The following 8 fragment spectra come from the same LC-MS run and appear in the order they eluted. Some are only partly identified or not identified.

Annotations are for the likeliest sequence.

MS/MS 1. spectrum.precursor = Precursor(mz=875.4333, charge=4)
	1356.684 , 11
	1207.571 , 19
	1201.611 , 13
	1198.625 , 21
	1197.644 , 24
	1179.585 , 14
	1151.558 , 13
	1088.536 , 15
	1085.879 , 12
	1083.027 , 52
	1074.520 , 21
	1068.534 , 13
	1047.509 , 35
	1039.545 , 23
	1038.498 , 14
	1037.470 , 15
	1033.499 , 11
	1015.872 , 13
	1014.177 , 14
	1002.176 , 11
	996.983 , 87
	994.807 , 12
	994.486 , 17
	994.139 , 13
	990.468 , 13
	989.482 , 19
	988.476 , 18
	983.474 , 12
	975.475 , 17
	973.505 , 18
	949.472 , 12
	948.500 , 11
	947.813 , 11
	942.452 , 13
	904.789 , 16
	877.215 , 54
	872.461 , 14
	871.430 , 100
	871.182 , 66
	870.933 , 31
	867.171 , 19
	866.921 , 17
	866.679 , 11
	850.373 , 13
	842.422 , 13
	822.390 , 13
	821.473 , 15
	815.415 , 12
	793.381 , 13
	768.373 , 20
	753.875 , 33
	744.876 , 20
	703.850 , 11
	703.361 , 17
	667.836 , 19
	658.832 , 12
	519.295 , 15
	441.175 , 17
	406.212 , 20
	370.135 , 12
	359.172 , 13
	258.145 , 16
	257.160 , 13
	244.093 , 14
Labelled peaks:
y3	406.21
y4	519.30
y17^2+	996.98
y18^2+	1047.51
y19^2+	1083.03
y20^2+	1151.56
y24^2+	1356.68
y24^3+	904.79
y27^3+	1014.18
y30^3+	1085.88
b2	244.09
b10	983.47
b13^2+	667.84
b14^2+	703.36
b15^2+	753.88
b17^2+	866.92
b20^2+	989.48
b28^3+	994.14
y2-18	257.16
y2-17	258.15
y17-17^2+	988.48
y18-18^2+	1038.50
y19-17^2+	1074.52
b4-18	370.14
b5-18	441.18
b12-18	1179.59
b13-18^2+	658.83
b15-18^2+	744.88
parent-18^4+	870.93
parent-17^4+	871.18
parent-17^4+ 13C	871.43
Rank 1: ENSGAAEKPVTIHATPEGTSEAC(+57.02)RMILEIMQK (prob. 90%)
Mods: carbamidomethylation on C23 | Bond coverage: 12 of 31

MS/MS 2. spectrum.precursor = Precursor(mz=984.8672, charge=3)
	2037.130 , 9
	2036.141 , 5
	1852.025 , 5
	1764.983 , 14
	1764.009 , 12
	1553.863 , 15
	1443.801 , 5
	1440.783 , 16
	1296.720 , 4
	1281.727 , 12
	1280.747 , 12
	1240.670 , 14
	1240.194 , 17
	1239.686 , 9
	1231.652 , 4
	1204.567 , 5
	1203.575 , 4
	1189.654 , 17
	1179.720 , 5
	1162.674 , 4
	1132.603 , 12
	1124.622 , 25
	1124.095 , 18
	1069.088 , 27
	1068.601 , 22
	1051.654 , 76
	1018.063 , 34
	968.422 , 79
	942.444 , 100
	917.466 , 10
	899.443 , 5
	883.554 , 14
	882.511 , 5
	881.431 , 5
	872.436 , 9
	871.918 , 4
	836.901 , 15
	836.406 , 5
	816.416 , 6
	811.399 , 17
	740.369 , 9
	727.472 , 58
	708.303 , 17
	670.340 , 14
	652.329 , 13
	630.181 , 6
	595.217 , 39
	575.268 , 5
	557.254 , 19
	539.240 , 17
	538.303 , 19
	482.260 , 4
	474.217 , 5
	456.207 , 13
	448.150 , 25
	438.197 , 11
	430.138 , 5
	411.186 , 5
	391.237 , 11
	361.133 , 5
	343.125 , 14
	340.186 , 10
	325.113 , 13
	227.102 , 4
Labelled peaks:
y6	727.47
y8	883.55
y10	1051.65
y11	1179.72
y12	1280.75
y13	1440.78
y14	1553.86
y16	1764.01
y16^2+	882.51
y19^2+	1018.06
y20^2+	1068.60
y21^2+	1132.60
y23^2+	1239.69
b4	361.13
b5	474.22
b6	575.27
b8	816.42
b9	917.47
y11-17	1162.67
y21-17^2+	1124.10
b4-18	343.13
b5-18	456.21
b6-18	557.25
b7-18	670.34
b9-18	899.44
PE internal	227.10
PEI internal	340.19
PSSPI internal	482.26
y23^2+ 13C	1240.19
Rank 1: DGSTLTLQTPSSPILC(+57.02)TQPAGVPEILKK with an M+1 precursor (prob. 90%)
Mods: carbamidomethylation on C16 | Bond coverage: 14 of 27

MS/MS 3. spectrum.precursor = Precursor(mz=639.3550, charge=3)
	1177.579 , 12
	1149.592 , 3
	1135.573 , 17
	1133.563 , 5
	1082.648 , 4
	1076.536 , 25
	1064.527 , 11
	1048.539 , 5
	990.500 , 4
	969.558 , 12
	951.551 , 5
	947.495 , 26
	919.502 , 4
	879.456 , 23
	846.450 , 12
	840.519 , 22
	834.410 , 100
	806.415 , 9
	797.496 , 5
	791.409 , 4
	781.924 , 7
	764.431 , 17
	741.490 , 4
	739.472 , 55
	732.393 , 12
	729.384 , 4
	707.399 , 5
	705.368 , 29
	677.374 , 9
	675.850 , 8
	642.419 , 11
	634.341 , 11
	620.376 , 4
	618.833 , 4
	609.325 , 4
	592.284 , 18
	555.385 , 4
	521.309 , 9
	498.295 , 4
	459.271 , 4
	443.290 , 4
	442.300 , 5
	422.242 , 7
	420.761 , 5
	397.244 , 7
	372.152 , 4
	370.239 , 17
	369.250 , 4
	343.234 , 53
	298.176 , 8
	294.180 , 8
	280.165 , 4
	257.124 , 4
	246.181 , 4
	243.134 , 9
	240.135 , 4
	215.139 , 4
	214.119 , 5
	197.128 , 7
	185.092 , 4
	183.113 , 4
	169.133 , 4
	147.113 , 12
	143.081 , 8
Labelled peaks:
y1	147.11
y2	246.18
y3	343.23
y4	442.30
y5	555.39
y6	642.42
y7	739.47
y7^2+	370.24
y8	840.52
y8^2+	420.76
y9	969.56
y10	1082.65
b5	592.28
b6	705.37
b7	834.41
b8	947.50
b9	1076.54
b10	1177.58
y9-18	951.55
a6	677.37
a7	806.42
a8	919.50
a9	1048.54
a10	1149.59
VP-28 internal	169.13
PS internal	185.09
VP internal	197.13
LE-28 internal	215.14
LE internal	243.13
PSL-18 internal	280.17
PSL internal	298.18
PSLV internal	397.24
Rank 1: (+43.01)-FRSTGLELETPSLVPVK (prob. 99%)
Mods: carbamylation on the N-terminus | Bond coverage: 12 of 16

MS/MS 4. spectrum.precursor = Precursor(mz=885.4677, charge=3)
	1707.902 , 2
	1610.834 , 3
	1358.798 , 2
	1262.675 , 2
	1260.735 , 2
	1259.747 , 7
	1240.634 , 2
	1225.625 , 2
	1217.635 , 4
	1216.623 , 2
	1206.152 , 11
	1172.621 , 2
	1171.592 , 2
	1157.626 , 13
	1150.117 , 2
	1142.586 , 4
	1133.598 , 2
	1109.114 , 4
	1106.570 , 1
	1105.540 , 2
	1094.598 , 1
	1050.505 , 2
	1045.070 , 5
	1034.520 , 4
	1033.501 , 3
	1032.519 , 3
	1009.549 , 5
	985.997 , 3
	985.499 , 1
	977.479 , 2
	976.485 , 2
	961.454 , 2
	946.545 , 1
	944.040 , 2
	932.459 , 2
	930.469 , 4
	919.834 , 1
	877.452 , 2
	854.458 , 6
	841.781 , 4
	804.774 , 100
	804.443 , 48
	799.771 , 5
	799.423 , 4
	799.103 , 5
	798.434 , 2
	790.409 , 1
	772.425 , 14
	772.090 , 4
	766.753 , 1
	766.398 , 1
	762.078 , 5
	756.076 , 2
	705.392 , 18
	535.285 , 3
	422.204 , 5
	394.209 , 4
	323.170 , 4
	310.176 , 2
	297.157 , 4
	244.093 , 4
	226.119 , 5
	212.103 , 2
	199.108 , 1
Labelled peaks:
y2	310.18
y6	705.39
y16^2+	944.04
y17^2+	1009.55
y18^2+	1045.07
y19^2+	1109.11
y20^2+	1157.63
y20^3+	772.09
y21^2+	1206.15
y21^3+	804.44
b2	244.09
y21^3+ 13C	804.77
Rank 1: (+43.01)-AEPPQAMNALMRLNQLKPGLQYK (prob. 90%)
Mods: carbamylation on the N-terminus | Bond coverage: 8 of 22

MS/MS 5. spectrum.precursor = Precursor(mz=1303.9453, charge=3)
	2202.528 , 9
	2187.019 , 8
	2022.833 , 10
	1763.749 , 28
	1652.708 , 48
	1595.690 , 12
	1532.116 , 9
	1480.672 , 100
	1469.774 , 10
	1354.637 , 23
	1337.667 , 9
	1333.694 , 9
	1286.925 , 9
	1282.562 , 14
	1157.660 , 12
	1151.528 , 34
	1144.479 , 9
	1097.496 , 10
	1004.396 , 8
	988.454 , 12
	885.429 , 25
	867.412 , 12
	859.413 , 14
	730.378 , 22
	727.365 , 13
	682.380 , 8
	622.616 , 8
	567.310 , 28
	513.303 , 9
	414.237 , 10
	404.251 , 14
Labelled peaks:
y4	404.25
y5	567.31
y6	730.38
y7	859.41
y8	988.45
y9	1151.53
y10	1282.56
y12	1480.67
y13	1595.69
y14	1652.71
b5	414.24
b6	513.30
b9	885.43
b11	1097.50
b14	1354.64
y15-17	1763.75
b9-18	867.41
Rank 1: VGSVAVEDQPDVSAVLSAYNQQGDPTMYEEYYSGLK (prob. 90%)
Mods: none | Bond coverage: 15 of 35

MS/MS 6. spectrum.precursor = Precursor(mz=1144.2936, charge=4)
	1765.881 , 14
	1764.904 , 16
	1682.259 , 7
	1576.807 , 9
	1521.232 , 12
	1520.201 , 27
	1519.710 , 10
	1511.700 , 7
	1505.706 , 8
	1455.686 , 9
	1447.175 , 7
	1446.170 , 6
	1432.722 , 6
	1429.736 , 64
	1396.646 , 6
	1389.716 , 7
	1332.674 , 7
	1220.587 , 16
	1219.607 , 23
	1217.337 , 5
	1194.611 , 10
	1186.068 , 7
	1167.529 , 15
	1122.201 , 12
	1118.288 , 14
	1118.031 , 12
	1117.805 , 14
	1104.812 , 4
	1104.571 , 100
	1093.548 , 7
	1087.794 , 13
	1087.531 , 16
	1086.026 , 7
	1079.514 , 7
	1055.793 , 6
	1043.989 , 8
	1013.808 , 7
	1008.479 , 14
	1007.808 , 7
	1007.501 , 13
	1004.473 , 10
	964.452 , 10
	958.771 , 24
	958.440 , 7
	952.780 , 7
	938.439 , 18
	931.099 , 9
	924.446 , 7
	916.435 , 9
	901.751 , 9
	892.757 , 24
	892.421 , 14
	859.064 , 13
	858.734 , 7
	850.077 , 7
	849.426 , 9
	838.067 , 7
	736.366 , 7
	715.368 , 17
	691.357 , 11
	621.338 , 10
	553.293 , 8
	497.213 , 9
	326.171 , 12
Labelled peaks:
y5	621.34
y6	736.37
y9	1007.50
y10	1104.57
y11	1219.61
y12	1332.67
y13	1429.74
y13^2+	715.37
y14	1576.81
y16	1764.90
y10-17	1087.53
b22-18^2+	1396.65
PID internal	326.17
Rank 1: (+42.01)-QRNDVFYLQPERSC(+57.02)VPNSPMWYSTFPIDPGTLDTMLTR (prob. 60%) / another sequence or form (prob. 40%)

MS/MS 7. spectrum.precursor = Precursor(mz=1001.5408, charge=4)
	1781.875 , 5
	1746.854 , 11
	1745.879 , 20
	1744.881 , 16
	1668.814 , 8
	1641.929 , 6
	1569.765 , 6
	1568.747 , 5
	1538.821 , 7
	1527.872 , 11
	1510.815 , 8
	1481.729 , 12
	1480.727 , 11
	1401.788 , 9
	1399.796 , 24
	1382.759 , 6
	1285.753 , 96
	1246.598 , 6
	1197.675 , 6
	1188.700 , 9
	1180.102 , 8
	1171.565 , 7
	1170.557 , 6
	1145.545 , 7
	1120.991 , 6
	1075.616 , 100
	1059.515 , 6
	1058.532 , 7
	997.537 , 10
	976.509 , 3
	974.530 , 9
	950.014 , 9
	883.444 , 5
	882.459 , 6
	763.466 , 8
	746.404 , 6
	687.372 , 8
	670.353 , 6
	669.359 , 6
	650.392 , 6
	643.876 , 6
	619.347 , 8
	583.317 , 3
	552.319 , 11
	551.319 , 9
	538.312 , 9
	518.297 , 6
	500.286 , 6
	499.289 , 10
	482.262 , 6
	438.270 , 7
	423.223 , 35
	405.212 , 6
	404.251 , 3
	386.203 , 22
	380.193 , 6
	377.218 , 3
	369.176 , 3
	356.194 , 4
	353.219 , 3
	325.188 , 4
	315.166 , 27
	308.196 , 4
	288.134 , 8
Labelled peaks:
y4	404.25
y5	551.32
y6	650.39
y7	763.47
y10	1075.62
y10^2+	538.31
y11	1188.70
y12	1285.75
y13	1399.80
y14	1527.87
b3	315.17
b4	386.20
b5	499.29
b7	687.37
b10	997.54
b17	1744.88
y13-17	1382.76
y14-17	1510.82
b4-17	369.18
b5-17	482.26
b6-17	583.32
b7-18	669.36
PPL internal	308.20
NPL internal	325.19
LQN internal	356.19
FSGL internal	405.21
PPLD internal	423.22
PVLQ internal	438.27
PVLQN internal	552.32
PPLDPV internal	619.35
b17 13C	1745.88
Rank 1: SNLALTSPGRPPM(+15.99)GFTTPPLDPVLQNPLPSQLVFSGLK (prob. 90%)
Mods: oxidation on M13 | Bond coverage: 15 of 37

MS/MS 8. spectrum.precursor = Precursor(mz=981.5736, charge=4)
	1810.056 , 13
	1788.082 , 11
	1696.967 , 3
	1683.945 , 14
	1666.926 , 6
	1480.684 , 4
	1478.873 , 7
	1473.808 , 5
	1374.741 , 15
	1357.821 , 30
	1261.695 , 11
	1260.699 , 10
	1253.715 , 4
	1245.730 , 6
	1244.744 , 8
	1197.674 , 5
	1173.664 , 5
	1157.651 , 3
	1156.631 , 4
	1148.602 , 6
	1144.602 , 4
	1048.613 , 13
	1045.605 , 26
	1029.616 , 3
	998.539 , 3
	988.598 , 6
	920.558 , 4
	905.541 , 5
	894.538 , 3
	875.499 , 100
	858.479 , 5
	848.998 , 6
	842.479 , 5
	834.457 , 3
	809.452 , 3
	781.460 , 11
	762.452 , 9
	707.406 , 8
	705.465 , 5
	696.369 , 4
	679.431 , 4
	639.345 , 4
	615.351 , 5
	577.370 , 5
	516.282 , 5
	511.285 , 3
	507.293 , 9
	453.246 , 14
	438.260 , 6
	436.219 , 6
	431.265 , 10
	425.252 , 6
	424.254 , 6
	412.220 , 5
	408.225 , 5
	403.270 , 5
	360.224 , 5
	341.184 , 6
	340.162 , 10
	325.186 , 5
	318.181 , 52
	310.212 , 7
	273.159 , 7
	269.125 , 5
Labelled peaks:
y3	360.22
y4	507.29
y6	707.41
y8	875.50
y10	1045.61
y11	1173.66
y12	1260.70
y13	1374.74
y14	1473.81
y16	1683.95
y16^2+	842.48
b3	318.18
b4	431.27
b14	1478.87
b17	1788.08
b17^2+	894.54
y8-17	858.48
y11-17	1156.63
y16-17	1666.93
a4	403.27
PGN internal	269.13
LPV internal	310.21
PLN internal	325.19
PGNA internal	340.16
PLVN internal	424.25
PGNAL internal	453.25
PLVNS internal	511.29
PASLF internal	516.28
PGLPVI internal	577.37
PASLFV internal	615.35
PLVNSQ internal	639.35
y12 13C	1261.70
Rank 1: GFLIPLNITNKPGLPVIPGNALPLVNSQGIPASLFVNK (prob. 90%)
Mods: none | Bond coverage: 14 of 37

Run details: Sample species: Homo sapiens. Experimental condition: strain: U2OS; treatment: hydroxyurea; time: 24 h; extract: His10-SUMO-2 conjugate purification (denaturing). Protein digestion was performed with trypsin. How were the ions fragmented? By HCD.